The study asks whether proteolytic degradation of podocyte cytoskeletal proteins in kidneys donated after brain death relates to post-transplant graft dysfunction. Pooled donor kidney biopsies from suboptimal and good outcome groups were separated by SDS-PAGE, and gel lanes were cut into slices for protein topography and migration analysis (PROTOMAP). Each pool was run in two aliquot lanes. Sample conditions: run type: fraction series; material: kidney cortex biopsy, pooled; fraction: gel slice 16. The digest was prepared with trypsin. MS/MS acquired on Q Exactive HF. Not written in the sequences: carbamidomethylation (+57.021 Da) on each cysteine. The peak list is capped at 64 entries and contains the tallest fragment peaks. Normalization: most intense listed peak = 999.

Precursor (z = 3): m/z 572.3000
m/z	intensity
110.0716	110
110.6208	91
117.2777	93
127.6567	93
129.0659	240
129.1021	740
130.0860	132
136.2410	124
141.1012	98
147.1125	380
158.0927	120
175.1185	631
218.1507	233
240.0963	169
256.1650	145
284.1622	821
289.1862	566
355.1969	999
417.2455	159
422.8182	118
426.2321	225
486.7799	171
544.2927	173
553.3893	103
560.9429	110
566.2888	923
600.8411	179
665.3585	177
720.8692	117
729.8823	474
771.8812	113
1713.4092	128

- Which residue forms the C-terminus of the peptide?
  Arginine, symbol R.

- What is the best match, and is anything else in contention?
  QQEELDRKAAELER
Probability correct: 90%

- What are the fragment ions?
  [(175.1185, "y1"), (417.2455, "y3"), (486.7799, "y8²⁺"), (544.2927, "y9²⁺"), (600.8411, "y10²⁺"), (665.3585, "y11²⁺"), (729.8823, "y12²⁺"), (158.0927, "y1-NH3"), (720.8692, "y12-H2O²⁺"), (240.0963, "b2-NH3"), (566.2888, "precursor-H2O³⁺")]

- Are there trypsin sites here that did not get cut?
  2, namely after R7 and K8.

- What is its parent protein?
  Secretory carrier-associated membrane protein 2 (SCAMP2, O15127), residues 88 to 101.

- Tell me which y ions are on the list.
  y1, y3, y8, y9, y10, y11 and y12.

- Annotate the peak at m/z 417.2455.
  m/z 417.2455, ion y3, the last 3 residues (LER), charge 1+.